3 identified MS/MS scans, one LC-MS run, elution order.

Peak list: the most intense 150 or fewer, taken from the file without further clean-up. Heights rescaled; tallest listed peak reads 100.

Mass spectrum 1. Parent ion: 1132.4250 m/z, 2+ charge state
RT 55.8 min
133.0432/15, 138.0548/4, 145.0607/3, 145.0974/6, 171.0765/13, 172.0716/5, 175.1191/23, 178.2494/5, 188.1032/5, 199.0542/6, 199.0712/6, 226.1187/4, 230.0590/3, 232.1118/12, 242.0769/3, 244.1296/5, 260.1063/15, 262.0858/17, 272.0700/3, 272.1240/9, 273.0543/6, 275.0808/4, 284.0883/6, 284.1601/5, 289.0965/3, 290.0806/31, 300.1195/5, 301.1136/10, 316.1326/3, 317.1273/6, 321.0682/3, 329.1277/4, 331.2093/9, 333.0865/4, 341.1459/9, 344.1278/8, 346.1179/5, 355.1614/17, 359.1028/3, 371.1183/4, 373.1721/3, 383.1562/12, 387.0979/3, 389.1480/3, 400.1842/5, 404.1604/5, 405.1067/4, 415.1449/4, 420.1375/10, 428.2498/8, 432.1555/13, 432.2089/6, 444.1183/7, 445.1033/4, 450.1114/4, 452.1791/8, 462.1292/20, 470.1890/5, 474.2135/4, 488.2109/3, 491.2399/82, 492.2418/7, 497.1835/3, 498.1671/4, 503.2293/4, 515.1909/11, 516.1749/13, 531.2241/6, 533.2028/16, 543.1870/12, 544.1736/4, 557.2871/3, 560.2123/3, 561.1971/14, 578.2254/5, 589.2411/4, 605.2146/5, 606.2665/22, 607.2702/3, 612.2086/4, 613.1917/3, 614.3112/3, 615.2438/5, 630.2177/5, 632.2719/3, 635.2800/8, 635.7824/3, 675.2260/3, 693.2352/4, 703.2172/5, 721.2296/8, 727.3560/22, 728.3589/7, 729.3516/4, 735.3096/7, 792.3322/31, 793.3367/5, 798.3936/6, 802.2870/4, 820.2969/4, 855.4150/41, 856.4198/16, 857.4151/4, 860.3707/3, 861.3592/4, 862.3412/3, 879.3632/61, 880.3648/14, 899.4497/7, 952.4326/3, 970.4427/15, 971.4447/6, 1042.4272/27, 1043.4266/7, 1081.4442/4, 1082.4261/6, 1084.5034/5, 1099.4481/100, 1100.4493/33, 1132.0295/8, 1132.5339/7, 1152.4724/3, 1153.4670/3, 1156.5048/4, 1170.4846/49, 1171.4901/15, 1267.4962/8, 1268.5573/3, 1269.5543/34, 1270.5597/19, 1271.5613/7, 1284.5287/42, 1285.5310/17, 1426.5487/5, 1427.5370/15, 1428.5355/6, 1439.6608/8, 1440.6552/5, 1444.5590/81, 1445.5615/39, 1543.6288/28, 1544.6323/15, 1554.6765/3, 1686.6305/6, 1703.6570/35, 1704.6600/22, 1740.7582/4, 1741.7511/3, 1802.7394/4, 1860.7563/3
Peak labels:
y10: 1099.4481
y4: 491.2399
y13: 1444.5590
y8: 879.3632
y11: 1170.4846
y12: 1284.5287
y13 M+1: 1445.5615
y15: 1703.6570
y10 M+1: 1100.4493
y7: 792.3322
b2: 290.0806
y14: 1543.6288
y9: 1042.4272
y1: 175.1191
y5: 606.2665
y15 M+1: 1704.6600
b4: 462.1292
a2: 262.0858
y12 M+1: 1285.5310
a5: 533.2028
int(VC[+57.0215]): 260.1063
y13-17: 1427.5370
a1: 133.0432
y14 M+1: 1544.6323
y11 M+1: 1171.4901
y8 M+1: 880.3648
b5: 561.1971
int(N[+0.9840]GVC[+57.0215]): 432.1555
int(VC[+57.0215]-28): 232.1118
b5-18: 543.1870
int(C[+57.0215]VC[+57.0215]): 420.1375
y3: 331.2093
int(N[+0.9840]GV): 272.1240
b6: 721.2296
y12-17: 1267.4962
y4 M+1: 492.2418
y9 M+1: 1043.4266
b4-18: 444.1183
y6: 735.3096
y15-17: 1686.6305
int(GVC[+57.0215]): 317.1273
y10-17: 1082.4261
y13-17 M+1: 1428.5355
y7 M+1: 793.3367
int(C[+57.0215]NA): 346.1179
y13-18: 1426.5487
b6-18: 703.2172
int(C[+57.0215]N): 275.0808
int(DC[+57.0215]G): 333.0865
y4-17: 474.2135
y16: 1802.7394
b3: 405.1067
a6: 693.2352
y10-18: 1081.4442
b5-17: 544.1736
y5-17: 589.2411
b7: 820.2969
b7-18: 802.2870
b4-17: 445.1033
y8-18: 861.3592
y5 M+1: 607.2702
b2-18: 272.0700
b3-18: 387.0979
y11-18: 1152.4724
y11-18 M+1: 1153.4670
y8-17: 862.3412
int(SG): 145.0607
Best candidate: C[+57.0215]EN[+0.9840]GVC[+57.0215]VC[+57.0215]NAGYSGEDC[+57.0215]GVR, probability 99%
Monoisotopic mass: 2262.8398 Da
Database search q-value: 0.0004
Neutral mass: 2262.835 Da

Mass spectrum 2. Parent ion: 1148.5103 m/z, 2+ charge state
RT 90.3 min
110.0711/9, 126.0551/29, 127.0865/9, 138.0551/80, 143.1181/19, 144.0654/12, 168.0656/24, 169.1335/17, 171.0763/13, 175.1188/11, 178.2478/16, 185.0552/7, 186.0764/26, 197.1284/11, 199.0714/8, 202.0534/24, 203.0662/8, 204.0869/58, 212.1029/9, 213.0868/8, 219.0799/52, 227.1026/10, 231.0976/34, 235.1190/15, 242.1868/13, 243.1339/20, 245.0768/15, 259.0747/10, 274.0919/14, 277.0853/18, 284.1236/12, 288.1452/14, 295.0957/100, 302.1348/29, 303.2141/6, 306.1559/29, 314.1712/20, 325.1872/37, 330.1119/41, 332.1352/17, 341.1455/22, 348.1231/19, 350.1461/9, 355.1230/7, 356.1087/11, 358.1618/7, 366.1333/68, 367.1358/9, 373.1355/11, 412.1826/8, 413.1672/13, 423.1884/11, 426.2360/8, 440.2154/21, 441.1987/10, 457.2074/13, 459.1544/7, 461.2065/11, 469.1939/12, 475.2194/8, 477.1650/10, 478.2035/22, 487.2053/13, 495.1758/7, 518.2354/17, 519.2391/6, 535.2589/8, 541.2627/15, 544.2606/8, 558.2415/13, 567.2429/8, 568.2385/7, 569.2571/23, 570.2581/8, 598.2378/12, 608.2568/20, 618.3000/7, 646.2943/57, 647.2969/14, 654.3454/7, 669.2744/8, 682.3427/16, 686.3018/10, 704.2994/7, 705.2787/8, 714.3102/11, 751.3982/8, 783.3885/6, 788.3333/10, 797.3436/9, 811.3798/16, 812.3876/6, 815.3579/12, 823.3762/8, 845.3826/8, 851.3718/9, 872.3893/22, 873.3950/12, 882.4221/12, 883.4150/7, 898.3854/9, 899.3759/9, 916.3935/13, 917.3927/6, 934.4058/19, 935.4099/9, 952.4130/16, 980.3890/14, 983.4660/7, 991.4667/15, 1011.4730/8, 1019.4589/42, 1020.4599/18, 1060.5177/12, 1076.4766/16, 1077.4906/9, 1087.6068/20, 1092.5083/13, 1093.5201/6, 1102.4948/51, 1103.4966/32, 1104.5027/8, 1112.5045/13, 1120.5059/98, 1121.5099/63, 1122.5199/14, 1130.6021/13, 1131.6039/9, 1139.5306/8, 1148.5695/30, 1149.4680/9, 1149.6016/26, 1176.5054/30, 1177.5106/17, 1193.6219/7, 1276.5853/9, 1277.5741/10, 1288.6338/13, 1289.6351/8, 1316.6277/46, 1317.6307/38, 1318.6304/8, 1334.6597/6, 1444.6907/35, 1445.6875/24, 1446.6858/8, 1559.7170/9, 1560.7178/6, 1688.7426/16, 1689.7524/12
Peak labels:
y2: 295.0957
b10: 1120.5059
y3: 366.1333
b10 M+1: 1121.5099
b6: 646.2943
b10-18: 1102.4948
b12: 1316.6277
b9: 1019.4589
b12 M+1: 1317.6307
int(PVQ): 325.1872
b13: 1444.6907
y2-64: 231.0976
b10-18 M+1: 1103.4966
y10: 1176.5054
y3-64: 302.1348
b3: 306.1559
b13 M+1: 1445.6875
int(PVQDE): 569.2571
int(HPDQ): 478.2035
int(PDQ): 341.1455
b8: 872.3893
int(PVQD): 440.2154
y5: 608.2568
int(LEA): 314.1712
y3-18: 348.1231
y2-18: 277.0853
b9 M+1: 1020.4599
y10 M+1: 1177.5106
b5: 518.2354
int(PVQDEL): 682.3427
b15: 1688.7426
a9: 991.4667
y8: 980.3890
b10 M+2: 1122.5199
b3-18: 288.1452
b6 M+1: 647.2969
a10: 1092.5083
a12: 1288.6338
y10-64: 1112.5045
y8-64: 916.3935
int(DELE): 487.2053
b8 M+1: 873.3950
b15 M+1: 1689.7524
int(QDE): 373.1355
int(PDQPEF): 714.3102
int(LEAM[+15.9949]): 461.2065
y4-18: 477.1650
y7-64: 788.3333
Imm-H: 110.0711
y3 M+1: 367.1358
int(HPD): 350.1461
b14: 1559.7170
y5-64: 544.2606
int(PVQDE) M+1: 570.2581
int(TPVQ): 426.2360
a12 M+1: 1289.6351
b12 M+2: 1318.6304
b13 M+2: 1446.6858
int(PDQPE): 567.2429
b10-18 M+2: 1104.5027
int(PEFT): 475.2194
a6: 618.3000
y4: 495.1758
int(QDE-18): 355.1230
int(DEL): 358.1618
b14 M+1: 1560.7178
y8-64 M+1: 917.3927
a10 M+1: 1093.5201
b5 M+1: 519.2391
Best candidate: APHPDQPEFTPVQDELEAM[+15.9949]E, probability 99%
Monoisotopic mass: 2295.0001 Da
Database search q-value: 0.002
Neutral mass: 2295.006 Da

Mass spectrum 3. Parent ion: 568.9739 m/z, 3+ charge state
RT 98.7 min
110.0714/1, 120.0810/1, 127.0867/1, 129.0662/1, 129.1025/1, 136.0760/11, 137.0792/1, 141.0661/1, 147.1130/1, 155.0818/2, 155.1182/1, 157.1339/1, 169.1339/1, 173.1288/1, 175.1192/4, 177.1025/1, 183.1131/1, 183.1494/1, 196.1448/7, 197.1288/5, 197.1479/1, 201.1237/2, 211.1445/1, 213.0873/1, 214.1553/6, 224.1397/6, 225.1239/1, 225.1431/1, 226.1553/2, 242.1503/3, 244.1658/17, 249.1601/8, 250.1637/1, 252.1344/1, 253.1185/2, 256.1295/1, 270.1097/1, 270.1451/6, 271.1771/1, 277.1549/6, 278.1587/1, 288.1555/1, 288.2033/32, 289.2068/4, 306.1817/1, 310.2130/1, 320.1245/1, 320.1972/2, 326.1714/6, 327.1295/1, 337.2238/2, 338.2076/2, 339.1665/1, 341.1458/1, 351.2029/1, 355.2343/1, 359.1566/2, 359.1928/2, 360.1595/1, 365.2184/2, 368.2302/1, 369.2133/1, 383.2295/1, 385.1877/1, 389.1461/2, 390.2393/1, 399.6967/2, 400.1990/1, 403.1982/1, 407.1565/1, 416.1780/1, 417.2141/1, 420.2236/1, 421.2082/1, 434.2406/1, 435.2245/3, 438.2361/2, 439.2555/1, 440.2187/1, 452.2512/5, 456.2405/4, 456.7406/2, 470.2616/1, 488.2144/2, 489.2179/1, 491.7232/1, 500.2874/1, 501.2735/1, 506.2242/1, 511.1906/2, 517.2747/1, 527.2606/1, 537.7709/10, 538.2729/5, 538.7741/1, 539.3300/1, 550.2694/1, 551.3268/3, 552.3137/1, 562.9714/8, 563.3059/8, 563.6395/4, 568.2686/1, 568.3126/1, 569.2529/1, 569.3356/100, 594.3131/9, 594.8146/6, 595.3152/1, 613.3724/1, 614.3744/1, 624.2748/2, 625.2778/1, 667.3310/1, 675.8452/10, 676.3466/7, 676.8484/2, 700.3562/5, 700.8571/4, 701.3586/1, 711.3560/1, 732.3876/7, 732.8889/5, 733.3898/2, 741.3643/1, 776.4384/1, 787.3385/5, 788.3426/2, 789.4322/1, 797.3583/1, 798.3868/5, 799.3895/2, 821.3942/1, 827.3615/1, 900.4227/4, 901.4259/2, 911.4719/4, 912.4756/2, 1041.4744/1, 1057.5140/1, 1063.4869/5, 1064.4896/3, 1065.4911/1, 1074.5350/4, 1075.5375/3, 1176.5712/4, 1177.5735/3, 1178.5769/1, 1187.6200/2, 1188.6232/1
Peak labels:
y2: 288.2033
Imm-Y: 136.0760
y10(2+): 675.8452
y8(2+): 537.7709
y9(2+): 594.3131
precursor-18(3+) M+1: 563.3059
int(IY-28): 249.1601
precursor-18(3+): 562.9714
y10(2+) M+1: 676.3466
y11(2+): 732.3876
b2-18: 224.1397
y9(2+) M+1: 594.8146
int(IY): 277.1549
a2: 214.1553
y8(2+) M+1: 538.2729
y6: 798.3868
y11(2+) M+1: 732.8889
b11-18(2+): 700.3562
y7(2+): 456.2405
precursor-18(3+) M+2: 563.6395
y8: 1074.5350
y7: 911.4719
y1: 175.1192
b11-18(2+) M+1: 700.8571
y2 M+1: 289.2068
b2: 242.1503
y8 M+1: 1075.5375
b3-17: 338.2076
b3-18: 337.2238
y10(2+) M+2: 676.8484
y6(2+): 399.6967
y9: 1187.6200
int(LS): 201.1237
y6 M+1: 799.3895
int(SH[+57.0215]ND): 511.1906
y11(2+) M+2: 733.3898
y7 M+1: 912.4756
y7(2+) M+1: 456.7406
int(LIY): 390.2393
b3: 355.2343
b5-18: 613.3724
b11-18(2+) M+2: 701.3586
y9(2+) M+2: 595.3152
y8(2+) M+2: 538.7741
b4-18: 500.2874
b2-17: 225.1239
int(LS-28): 173.1288
int(IY-28) M+1: 250.1637
int(YLY): 440.2187
y5: 711.3560
y2-17: 271.1771
y9 M+1: 1188.6232
Imm-H: 110.0714
b4-17: 501.2735
int(IY) M+1: 278.1587
int(LS-18): 183.1131
Imm-Y M+1: 137.0792
y6(2+) M+1: 400.1990
y4: 517.2747
b5-18 M+1: 614.3744
y10-17(2+): 667.3310
b6-18: 776.4384
b2-18 M+1: 225.1431
y8-17: 1057.5140
Best candidate: QLIYLYLSH[+57.0215]NDIR, probability 90%
Monoisotopic mass: 1703.8995 Da
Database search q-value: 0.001
Neutral mass: 1703.900 Da

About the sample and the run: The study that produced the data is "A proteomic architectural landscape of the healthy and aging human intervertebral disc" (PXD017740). The sample derives from Homo sapiens. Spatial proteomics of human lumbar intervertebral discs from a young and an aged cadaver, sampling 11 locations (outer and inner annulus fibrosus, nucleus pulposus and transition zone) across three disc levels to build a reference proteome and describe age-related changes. Recorded for this sample: material: intervertebral disc; extract: 4M guanidine hydrochloride extract, tryptic peptides; fraction: high pH reversed-phase fraction 2. Protease: trypsin. The measurements used Orbitrap Fusion Lumos as the mass spectrometer and HCD for fragmentation.